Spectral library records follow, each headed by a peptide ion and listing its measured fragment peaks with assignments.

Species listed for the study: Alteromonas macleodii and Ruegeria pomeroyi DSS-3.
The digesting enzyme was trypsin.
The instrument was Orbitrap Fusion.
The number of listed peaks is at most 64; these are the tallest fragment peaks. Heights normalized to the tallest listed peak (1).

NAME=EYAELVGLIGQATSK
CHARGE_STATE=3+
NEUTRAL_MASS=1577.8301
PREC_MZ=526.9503
peak(155.081, 0.081)
peak(157.133, 0.076)
peak(171.113, 0.122)
peak(173.092, 0.085)
peak(173.128, 0.222)
peak(175.119, 0.148)
peak(177.102, 0.103)
peak(183.149, 0.067)
peak(185.128, 0.063)
peak(185.165, 0.064)
peak(186.087, 0.124)
peak(189.087, 0.042)
peak(199.180, 0.100)
peak(201.086, 0.271)
peak(201.123, 0.110)
peak(211.144, 0.062)
peak(215.139, 0.095)
peak(217.082, 0.179)
peak(217.135, 0.072)
peak(234.145, 0.201) y2
peak(243.134, 0.145)
peak(245.077, 0.075)
peak(247.107, 0.143)
peak(257.124, 0.081) internal-GQA
peak(258.145, 0.115)
peak(260.197, 0.175)
peak(265.119, 0.097) a2
peak(270.182, 0.041) internal-LVG
peak(276.156, 0.087)
peak(278.154, 0.112)
peak(299.171, 0.089) internal-IGQ
peak(314.170, 0.092) internal-AEL
peak(316.112, 0.077)
peak(329.145, 0.082)
peak(330.165, 0.146)
peak(335.192, 0.192) y3
peak(346.138, 0.122) b3-H2O
peak(364.149, 0.103) b3
peak(388.218, 0.071) y4-H2O
peak(389.240, 0.126)
peak(406.232, 0.162) y4
peak(475.183, 0.145) b4-H2O
peak(493.193, 0.070) b4
peak(497.832, 0.096)
peak(502.324, 0.147)
peak(514.231, 0.073)
peak(534.285, 0.083) y5
peak(546.266, 0.059)
peak(573.301, 0.099) y6-H2O
peak(588.267, 0.076) b5-H2O
peak(590.305, 0.105)
peak(591.309, 1.000) y6
peak(631.361, 0.098)
peak(649.344, 0.069)
peak(663.299, 0.079)
peak(676.367, 0.100)
peak(704.392, 0.357) y7
peak(718.397, 0.371)
peak(728.373, 0.101)
peak(737.370, 0.057)
peak(746.383, 0.100)
peak(764.377, 0.075)
peak(874.499, 0.137) y9
peak(875.491, 0.091)
Reliability: 99%

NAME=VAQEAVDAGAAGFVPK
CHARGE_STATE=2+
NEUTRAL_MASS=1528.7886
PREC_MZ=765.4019
peak(171.113, 0.290) b2
peak(175.119, 0.078)
peak(183.077, 0.088) internal-EA-H2O
peak(200.103, 0.304) internal-AQ
peak(201.087, 0.133) internal-EA
peak(217.136, 0.305)
peak(226.155, 0.160) y2-H2O
peak(230.113, 0.075) internal-QE-CO
peak(240.098, 0.096) internal-QE-H2O
peak(241.081, 0.112)
peak(244.165, 1.000) y2
peak(245.131, 0.201)
peak(254.149, 0.080)
peak(258.108, 0.321) internal-QE
peak(272.172, 0.063)
peak(273.123, 0.109)
peak(282.145, 0.081) b3-NH3
peak(299.171, 0.362) b3
peak(300.150, 0.097)
peak(311.136, 0.094) internal-AQE-H2O
peak(312.118, 0.179)
peak(315.129, 0.083) internal-DAGA
peak(329.145, 0.416) internal-AQE
peak(343.233, 0.198) y3
peak(371.192, 0.059)
peak(383.193, 0.133)
peak(386.166, 0.069)
peak(400.180, 0.189) internal-AQEA
peak(402.163, 0.098)
peak(404.192, 0.067)
peak(408.158, 0.152)
peak(410.206, 0.077) b4-H2O
peak(411.188, 0.157) b4-NH3
peak(428.215, 0.181) b4
peak(443.188, 0.072)
peak(454.229, 0.094)
peak(471.259, 0.072) a5
peak(485.236, 0.067)
peak(499.251, 0.220) b5
peak(503.262, 0.080)
peak(521.242, 0.083)
peak(547.322, 0.129) y5
peak(574.301, 0.075)
peak(590.255, 0.194)
peak(618.365, 0.132) y6
peak(671.324, 0.110)
peak(671.844, 0.080)
peak(689.316, 0.170)
peak(746.418, 0.250) y8
peak(756.396, 0.109) precursor-H2O++
peak(760.366, 0.066)
peak(788.394, 0.061)
peak(817.455, 0.219) y9
peak(857.485, 0.198)
peak(932.482, 0.445) y10
peak(986.489, 0.080)
peak(1031.553, 0.280) y11
peak(1073.522, 0.142)
peak(1102.588, 0.217) y12
peak(1158.592, 0.064)
peak(1174.569, 0.167)
peak(1231.633, 0.163) y13
peak(1232.632, 0.171) y13 M+1
peak(1287.650, 0.109)
Reliability: 99%

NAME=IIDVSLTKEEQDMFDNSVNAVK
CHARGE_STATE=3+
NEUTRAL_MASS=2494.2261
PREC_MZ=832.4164
peak(169.133, 0.036)
peak(171.113, 0.037) internal-AV
peak(173.128, 0.069) internal-SL-CO
peak(175.119, 0.129)
peak(186.087, 0.036) internal-NA
peak(187.107, 0.156) internal-VS
peak(197.128, 0.043)
peak(199.180, 1.000) a2
peak(201.123, 0.113) internal-SL
peak(211.143, 0.073)
peak(215.102, 0.041) internal-DV
peak(227.175, 0.364) b2
peak(229.118, 0.091) internal-ID
peak(230.150, 0.144) internal-TK
peak(242.150, 0.085)
peak(244.092, 0.067) internal-QD
peak(246.181, 0.095) y2
peak(284.124, 0.120) internal-DVS-H2O
peak(285.155, 0.040) internal-VNA
peak(288.202, 0.113)
peak(302.134, 0.108) internal-DVS
peak(317.218, 0.094) y3
peak(328.186, 0.073) internal-IDV
peak(342.202, 0.516) b3
peak(397.209, 0.104)
peak(413.276, 0.043)
peak(431.261, 0.207) y4
peak(516.267, 0.038)
peak(617.365, 0.059) y6
peak(688.357, 0.039)
peak(731.415, 0.155) y7
peak(732.404, 0.078)
peak(796.506, 0.094)
peak(828.405, 0.076)
peak(846.431, 0.222) y8
peak(877.399, 0.040) y15++
peak(927.927, 0.091) y16++
peak(931.437, 0.080) b16-NH3++
peak(958.004, 0.076)
peak(958.506, 0.129)
peak(961.461, 0.069)
peak(962.459, 0.070)
peak(993.491, 0.210) y9
peak(1004.471, 0.036)
peak(1019.470, 0.081) y18-NH3++
peak(1027.987, 0.080) y18++
peak(1028.490, 0.173) y18++ M+1
peak(1030.496, 0.038)
peak(1060.518, 0.090)
peak(1061.509, 0.140)
peak(1124.556, 0.129) y10
peak(1126.548, 0.100)
peak(1127.036, 0.040)
peak(1127.534, 0.076)
peak(1135.030, 0.164) y20++
peak(1135.550, 0.171)
peak(1136.033, 0.186)
peak(1145.538, 0.095)
peak(1189.585, 0.069)
peak(1192.586, 0.038)
peak(1199.088, 0.065)
peak(1239.568, 0.095) y11
peak(1496.674, 0.084) y13
peak(1625.717, 0.112) y14
Reliability: 99%